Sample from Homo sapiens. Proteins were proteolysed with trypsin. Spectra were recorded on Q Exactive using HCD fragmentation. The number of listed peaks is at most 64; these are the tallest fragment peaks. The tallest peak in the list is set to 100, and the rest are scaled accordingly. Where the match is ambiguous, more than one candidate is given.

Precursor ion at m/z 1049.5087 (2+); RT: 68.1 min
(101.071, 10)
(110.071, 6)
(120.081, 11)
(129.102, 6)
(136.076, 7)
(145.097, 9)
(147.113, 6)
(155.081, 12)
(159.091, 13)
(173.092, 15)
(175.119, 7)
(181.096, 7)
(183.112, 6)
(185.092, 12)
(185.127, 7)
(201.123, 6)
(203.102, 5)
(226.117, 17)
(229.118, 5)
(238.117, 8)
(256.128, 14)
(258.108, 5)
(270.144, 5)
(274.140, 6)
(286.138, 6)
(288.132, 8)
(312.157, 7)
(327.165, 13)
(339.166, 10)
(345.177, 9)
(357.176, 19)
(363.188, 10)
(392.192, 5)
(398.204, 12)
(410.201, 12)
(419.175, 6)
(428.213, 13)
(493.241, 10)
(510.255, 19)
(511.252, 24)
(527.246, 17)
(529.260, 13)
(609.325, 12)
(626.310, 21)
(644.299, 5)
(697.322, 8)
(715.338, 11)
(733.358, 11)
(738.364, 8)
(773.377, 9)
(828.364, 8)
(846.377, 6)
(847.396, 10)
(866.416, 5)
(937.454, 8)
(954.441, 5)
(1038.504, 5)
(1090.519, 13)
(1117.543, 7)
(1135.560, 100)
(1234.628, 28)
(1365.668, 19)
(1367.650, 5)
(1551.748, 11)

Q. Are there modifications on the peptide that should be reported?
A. No reportable modification.

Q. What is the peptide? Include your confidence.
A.
* ATATTTWMVPTAQEVFSEK - 0.99

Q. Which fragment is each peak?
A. imm(Q) 101.07, imm(F) 120.08, y1-H2O 129.10, a2 145.10, y1 147.11, b2-H2O 155.08, imm(W) 159.09, b2 173.09, internal-TT-H2O 185.09, internal-EV-CO 201.12, internal-TT 203.10, b3-H2O 226.12, internal-EV 229.12, internal-TAT-H2O 256.13, internal-QE 258.11, internal-PTA 270.14, internal-TAT 274.14, internal-TW 288.13, b4-H2O 327.17, internal-QEV-H2O 339.17, b4 345.18, internal-QEV 357.18, y3 363.19, internal-PTAQ 398.20, internal-TWM 419.18, b5-H2O 428.21, y4 510.26, y9-NH3^2+ 511.25, internal-PTAQE 527.25, b6-H2O 529.26, y5 609.33, internal-PTAQEV 626.31, b7-H2O 715.34, b7 733.36, y6 738.36, b8-H2O 846.38, y7 866.42, y8 937.45, y9 1038.50, y10-H2O 1117.54, y10 1135.56, y11 1234.63, y12 1365.67, y13 1551.75

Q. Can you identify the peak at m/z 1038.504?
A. The peak at m/z 1038.504 is y9: the last 9 residues (TAQEVFSEK), charge 1+.